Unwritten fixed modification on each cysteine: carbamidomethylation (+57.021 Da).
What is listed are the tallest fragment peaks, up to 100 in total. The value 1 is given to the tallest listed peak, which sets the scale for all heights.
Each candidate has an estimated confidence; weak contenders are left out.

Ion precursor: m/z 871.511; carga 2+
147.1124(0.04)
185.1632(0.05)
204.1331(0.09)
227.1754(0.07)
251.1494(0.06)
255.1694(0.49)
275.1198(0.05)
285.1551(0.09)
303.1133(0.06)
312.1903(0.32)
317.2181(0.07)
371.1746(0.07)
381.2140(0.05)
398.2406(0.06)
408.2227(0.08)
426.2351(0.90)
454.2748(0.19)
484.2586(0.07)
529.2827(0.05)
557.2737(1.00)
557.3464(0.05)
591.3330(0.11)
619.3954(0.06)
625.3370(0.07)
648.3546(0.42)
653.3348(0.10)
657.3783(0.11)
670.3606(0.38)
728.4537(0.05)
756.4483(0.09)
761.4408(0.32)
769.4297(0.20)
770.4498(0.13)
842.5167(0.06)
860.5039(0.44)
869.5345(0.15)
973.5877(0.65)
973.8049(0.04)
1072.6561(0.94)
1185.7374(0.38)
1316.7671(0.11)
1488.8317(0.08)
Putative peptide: (+27.99)-LLGNMIVIVLGHHLGK, very likely
Formula: C80H136N22O19S
Theoretical neutral mass: 1741.0073 Da
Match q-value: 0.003
Marked peaks: 557.2737 -> b5, 1072.6561 -> y10, 426.2351 -> b4, 973.5877 -> y9, 255.1694 -> b2, 860.5039 -> y8, 648.3546 -> y6, 670.3606 -> b6, 1185.7374 -> y11, 312.1903 -> b3, 761.4408 -> y7, 769.4297 -> b7, 454.2748 -> y4, 1316.7671 -> y12, 591.3330 -> y5, 653.3348 -> b6-NH3, 204.1331 -> y2, 285.1551 -> int. LGN, 408.2227 -> b4-H2O, 227.1754 -> a2, 317.2181 -> y3, 251.1494 -> int. HL, 398.2406 -> a4, 303.1133 -> int. GNM, 147.1124 -> y1

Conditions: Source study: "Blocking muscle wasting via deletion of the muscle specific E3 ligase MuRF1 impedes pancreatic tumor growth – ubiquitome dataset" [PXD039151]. The sample material stems from Mus musculus. Cleavage enzyme: trypsin. Measured on Orbitrap Fusion Lumos (HCD).